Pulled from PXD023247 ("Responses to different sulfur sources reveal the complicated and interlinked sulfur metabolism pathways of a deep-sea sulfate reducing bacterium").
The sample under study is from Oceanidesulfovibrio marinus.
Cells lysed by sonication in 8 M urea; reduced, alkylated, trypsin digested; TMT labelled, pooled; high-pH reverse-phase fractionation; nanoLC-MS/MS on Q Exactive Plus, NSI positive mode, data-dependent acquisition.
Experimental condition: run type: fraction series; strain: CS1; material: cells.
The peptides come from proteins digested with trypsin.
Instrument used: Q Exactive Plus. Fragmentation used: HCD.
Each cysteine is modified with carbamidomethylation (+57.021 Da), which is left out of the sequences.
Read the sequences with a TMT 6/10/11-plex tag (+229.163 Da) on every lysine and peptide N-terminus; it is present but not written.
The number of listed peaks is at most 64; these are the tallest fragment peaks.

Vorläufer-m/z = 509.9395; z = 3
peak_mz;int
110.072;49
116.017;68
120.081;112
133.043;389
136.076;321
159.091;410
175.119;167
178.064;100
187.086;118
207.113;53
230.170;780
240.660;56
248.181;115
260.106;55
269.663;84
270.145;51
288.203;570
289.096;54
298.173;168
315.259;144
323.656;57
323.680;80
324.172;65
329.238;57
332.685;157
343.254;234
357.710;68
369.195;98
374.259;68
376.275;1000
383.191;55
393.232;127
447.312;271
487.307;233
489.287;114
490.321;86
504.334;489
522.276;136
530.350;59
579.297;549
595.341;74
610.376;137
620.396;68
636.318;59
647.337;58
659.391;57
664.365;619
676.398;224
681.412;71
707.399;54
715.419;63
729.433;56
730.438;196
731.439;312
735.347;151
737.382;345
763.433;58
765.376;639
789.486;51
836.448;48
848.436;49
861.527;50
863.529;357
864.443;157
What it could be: {"YEGWVCQK": "firm, 99%"}
Modified residues: only the fixed ones; Molecular formula: C64[13C]8H108N14[15N]2O18S; Calculated mass: 1526.7957 Da; Mass error: +0.6 ppm; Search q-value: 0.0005; Order taken from the database: none
Explained peaks:
| m/z | ion |
|---|---|
| 376.28 | y1 |
| 504.33 | y2 |
| 664.37 | y3 |
| 332.69 | y3++ |
| 763.43 | y4 |
| 393.23 | b1 |
| 522.28 | b2 |
| 579.30 | b3 |
| 765.38 | b4 |
| 864.44 | b5 |
| 487.31 | y2-NH3 |
| 647.34 | y3-NH3 |
| 324.17 | y3-NH3++ |
| 737.38 | a4 |
| 836.45 | a5 |
| 260.11 | VC internal |
| 289.10 | CQ internal |
| 133.04 | imm(C(cam)) |
| 136.08 | imm(Y) |
| 159.09 | imm(W) |
| 230.17 | tag ion |